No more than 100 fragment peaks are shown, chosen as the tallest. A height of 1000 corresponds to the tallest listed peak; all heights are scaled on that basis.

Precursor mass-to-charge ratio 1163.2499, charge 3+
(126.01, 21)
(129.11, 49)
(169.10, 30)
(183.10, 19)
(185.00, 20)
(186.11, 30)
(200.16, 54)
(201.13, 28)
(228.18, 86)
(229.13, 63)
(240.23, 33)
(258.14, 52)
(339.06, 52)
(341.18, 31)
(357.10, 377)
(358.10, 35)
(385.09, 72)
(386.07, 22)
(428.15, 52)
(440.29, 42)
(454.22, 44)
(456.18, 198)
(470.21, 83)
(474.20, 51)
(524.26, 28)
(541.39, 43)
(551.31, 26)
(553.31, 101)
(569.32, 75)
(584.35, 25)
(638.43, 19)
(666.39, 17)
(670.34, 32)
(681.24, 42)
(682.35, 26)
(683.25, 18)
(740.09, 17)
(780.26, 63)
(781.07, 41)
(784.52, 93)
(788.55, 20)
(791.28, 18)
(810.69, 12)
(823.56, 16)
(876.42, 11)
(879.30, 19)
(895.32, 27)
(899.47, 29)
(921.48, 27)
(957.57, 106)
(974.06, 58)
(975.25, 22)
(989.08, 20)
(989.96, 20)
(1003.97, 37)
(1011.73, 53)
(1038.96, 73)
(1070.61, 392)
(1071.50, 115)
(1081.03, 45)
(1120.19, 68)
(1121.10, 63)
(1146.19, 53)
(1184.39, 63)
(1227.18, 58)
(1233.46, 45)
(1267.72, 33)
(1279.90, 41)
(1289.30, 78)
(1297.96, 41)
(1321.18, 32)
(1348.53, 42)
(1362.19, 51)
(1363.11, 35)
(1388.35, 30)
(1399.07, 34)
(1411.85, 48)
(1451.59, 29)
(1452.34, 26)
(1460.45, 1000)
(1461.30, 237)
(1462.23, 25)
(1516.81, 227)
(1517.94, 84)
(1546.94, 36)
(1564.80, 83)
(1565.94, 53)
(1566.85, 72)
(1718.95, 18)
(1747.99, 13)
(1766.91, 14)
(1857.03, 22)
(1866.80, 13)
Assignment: VEQVLPVEQVQVPEPERSELGMDDNPVAQQK, firm, 99%
Modified residues: none
Mass error: -0.6 ppm
Share of listed intensity explained: 48%
Bonds covered: 12 of 30
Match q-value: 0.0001
Observed mass: 3486.728 Da
Residues the ladder does not order: V1-Q3, E8-Q11, P13-E14, P15-D23, P26-V27, A28-K31
Annotated peaks: y2-NH3 258.14 | b3-H2O 339.06 | b3 357.10 | b3 isotope 358.10 | b4 456.18 | y4 474.20 | b5-H2O 551.31 | b5 569.32 | b6 666.39 | y6 670.34 | y7 784.52 | y8 899.47 | y17 2+ 957.57 | y19 2+ 1070.61 | y20 2+ 1120.19 | y24 2+ 1362.19 | y25 2+ 1411.85 | y26 2+ 1460.45 | y27 2+ 1516.81

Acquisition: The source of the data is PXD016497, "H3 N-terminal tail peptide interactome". The sample derives from Xenopus laevis. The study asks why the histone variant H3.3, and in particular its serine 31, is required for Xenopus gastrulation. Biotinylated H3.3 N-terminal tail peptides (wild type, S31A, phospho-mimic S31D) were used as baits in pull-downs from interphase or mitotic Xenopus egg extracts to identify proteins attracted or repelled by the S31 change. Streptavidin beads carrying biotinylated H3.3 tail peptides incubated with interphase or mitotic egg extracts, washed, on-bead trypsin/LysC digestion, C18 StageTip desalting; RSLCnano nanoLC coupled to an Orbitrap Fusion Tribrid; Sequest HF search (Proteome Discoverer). Experimental condition: material: egg extract; extract: biotinylated H3.3 N-terminal tail peptide pull-down, streptavidin beads. The protease here was trypsin. Ions fragmented via HCD. Expect fragment mass errors of up to 0.5 m/z.